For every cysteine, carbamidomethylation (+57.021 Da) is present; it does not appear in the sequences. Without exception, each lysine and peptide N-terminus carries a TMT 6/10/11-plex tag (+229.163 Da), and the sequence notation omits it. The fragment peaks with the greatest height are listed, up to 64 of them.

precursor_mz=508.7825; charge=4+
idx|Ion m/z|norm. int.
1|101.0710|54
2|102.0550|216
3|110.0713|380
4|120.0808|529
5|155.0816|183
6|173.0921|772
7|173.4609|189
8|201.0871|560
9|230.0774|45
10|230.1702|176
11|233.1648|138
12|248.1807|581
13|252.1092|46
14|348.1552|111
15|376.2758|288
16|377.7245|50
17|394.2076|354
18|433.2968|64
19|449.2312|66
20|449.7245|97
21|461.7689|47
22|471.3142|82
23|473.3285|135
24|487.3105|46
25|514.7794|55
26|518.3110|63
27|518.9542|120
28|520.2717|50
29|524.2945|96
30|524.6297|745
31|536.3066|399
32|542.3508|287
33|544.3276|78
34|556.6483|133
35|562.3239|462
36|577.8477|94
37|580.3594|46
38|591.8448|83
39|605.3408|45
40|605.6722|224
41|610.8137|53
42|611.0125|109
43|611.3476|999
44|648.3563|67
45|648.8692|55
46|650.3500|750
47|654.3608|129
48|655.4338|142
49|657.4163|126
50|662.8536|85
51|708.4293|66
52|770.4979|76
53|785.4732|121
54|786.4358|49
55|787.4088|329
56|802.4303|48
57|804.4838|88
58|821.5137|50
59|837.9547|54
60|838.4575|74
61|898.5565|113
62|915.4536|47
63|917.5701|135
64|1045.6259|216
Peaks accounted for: 650.3500 [y3], 120.0808 [immonium F], 536.3066 [y2], 110.0713 [immonium H], 394.2076 [y4++], 787.4088 [y4], 376.2758 [y1], 102.0550 [immonium E], 230.1702 [intact tag], 449.7245 [y5-NH3++], 662.8536 [y10-H2O++], 514.7794 [y6++], 101.0710 [immonium Q]
Plausible peptides:
1) AEFLGSGLLQHNCK	0.90
PTMs: only the fixed ones
Theoretical neutral mass: 2031.0977 Da
Error: +1.6 ppm
Matched intensity: 31%
Bond coverage: 5 of 13
Protein match: Long-chain-fatty-acid--CoA ligase 6 (ACSL6, Q9UKU0)
Position in protein: 130-143
Observed mass: 2031.101 Da
Order not fixed by the main ion series: A1-L8, L9-Q10

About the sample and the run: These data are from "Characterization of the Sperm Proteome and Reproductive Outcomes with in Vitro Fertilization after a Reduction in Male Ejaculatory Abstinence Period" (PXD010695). Origin (species): Homo sapiens. Proteins were proteolysed with trypsin. The fragmentation method was HCD, and the measurements were made on Orbitrap Fusion.